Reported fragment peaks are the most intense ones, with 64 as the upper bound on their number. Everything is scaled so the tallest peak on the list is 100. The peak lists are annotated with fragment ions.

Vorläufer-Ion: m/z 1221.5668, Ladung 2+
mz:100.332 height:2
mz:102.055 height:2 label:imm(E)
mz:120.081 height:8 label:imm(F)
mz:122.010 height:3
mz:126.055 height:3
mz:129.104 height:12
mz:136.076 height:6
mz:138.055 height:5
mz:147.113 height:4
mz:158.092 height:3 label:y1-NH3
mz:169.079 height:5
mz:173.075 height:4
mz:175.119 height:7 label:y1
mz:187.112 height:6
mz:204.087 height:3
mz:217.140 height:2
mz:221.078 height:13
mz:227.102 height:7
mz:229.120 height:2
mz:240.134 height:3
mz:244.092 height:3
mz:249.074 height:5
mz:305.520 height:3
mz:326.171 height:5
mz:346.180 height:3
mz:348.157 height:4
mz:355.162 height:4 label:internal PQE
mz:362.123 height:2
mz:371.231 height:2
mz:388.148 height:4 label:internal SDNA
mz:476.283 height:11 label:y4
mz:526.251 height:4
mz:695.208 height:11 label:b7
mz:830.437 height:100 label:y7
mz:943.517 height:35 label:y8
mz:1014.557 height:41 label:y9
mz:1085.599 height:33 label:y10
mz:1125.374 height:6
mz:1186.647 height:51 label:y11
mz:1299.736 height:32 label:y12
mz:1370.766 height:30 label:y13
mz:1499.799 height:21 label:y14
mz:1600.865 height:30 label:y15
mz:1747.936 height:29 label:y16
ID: ASC(+45.99)SDNAFTEALTAALPQESLTR [very strong]
PTMs: methylthio (MMTS) blocking on C3 | Monoisotopic mass: 2441.1203 Da | Precursor mass error: -0.5 ppm | Observed mass: 2441.119 Da | Order not shown by the fragments: A1-A7, P17-E19, S20-T22

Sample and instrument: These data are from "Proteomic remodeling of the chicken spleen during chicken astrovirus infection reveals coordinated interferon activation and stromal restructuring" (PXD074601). The sample analysed here came from Gallus gallus. Spleen homogenized in SDS buffer, FASP digestion with trypsin/LysC after TCEP reduction and MMTS alkylation; nanoAcquity UPLC RP-18 160 min gradient, Q Exactive, data-dependent top-12 MS/MS, label-free quantification. Sample conditions: strain: specific-pathogen-free White Leghorn; material: spleen; time: 4 days post-infection. Digestion enzyme: trypsin. Run on Q Exactive.